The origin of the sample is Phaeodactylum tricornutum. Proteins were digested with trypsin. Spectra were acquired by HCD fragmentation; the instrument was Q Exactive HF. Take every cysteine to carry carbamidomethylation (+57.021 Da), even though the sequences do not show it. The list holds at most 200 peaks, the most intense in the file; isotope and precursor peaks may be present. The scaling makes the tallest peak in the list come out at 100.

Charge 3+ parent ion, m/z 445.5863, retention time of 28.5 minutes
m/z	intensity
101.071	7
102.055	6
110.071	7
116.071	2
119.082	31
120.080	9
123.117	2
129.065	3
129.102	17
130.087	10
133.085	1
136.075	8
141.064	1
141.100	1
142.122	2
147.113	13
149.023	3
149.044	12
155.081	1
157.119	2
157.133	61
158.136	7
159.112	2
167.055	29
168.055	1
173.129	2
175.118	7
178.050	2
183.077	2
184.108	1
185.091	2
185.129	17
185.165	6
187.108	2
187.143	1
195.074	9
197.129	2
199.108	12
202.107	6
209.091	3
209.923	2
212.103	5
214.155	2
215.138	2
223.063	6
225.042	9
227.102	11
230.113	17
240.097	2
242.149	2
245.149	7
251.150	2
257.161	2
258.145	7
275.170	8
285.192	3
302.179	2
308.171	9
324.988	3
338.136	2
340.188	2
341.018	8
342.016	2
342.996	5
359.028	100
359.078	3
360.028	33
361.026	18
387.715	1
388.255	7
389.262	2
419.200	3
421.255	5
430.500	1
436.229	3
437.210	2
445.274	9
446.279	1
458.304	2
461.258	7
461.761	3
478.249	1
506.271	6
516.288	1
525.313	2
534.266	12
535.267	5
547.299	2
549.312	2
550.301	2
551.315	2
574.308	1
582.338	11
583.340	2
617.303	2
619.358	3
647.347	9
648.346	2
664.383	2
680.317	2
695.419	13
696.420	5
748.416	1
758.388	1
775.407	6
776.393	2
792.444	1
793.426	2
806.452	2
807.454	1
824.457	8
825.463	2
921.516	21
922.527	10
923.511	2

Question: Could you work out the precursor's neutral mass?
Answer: That works out to 1333.737 Da: (m/z − 1.00728) × 3.

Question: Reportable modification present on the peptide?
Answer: No modification to report.

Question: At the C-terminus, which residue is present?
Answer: K = lysine.

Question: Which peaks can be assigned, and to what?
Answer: y1 at 147.113 | y2 at 275.170 | y3 at 388.255 | y4 at 525.313 | y5 at 582.338 | y6 at 695.419 | y7 at 824.457 | y8 at 921.516 | y8²⁺ at 461.258 | b2 at 185.129 | y1-H2O at 129.102 | y1-NH3 at 130.087 | y2-H2O at 257.161 | y2-NH3 at 258.145 | y7-H2O at 806.452 | y9-H2O²⁺ at 516.288 | a2 at 157.133 | LGH internal at 308.171 | PEL internal at 340.188 | LGHL internal at 421.255 | GHLQ internal at 436.229 | PELGH internal at 534.266 | PELGHL internal at 647.347 | immonium Q at 101.071 | immonium E at 102.055 | immonium H at 110.071 | a2 M+1 at 158.136 | y3 M+1 at 389.262 | y8²⁺ M+1 at 461.761 | PELGH internal M+1 at 535.267 | y5 M+1 at 583.340 | PELGHL internal M+1 at 648.346 | y6 M+1 at 696.420 | y7-H2O M+1 at 807.454 | y7 M+1 at 825.463 | y8 M+1 at 922.527

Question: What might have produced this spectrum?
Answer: ALTQPELGHLQK 99%

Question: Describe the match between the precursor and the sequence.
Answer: Taking 445.5857 as the calculated m/z, the error equals +1.3 ppm.

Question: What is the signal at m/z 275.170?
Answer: The peak at m/z 275.170 comes from y2, that is, the last 2 residues (QK), charge 1+.

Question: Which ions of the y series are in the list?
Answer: y1, y2, y3, y4, y5, y6, y7 and y8.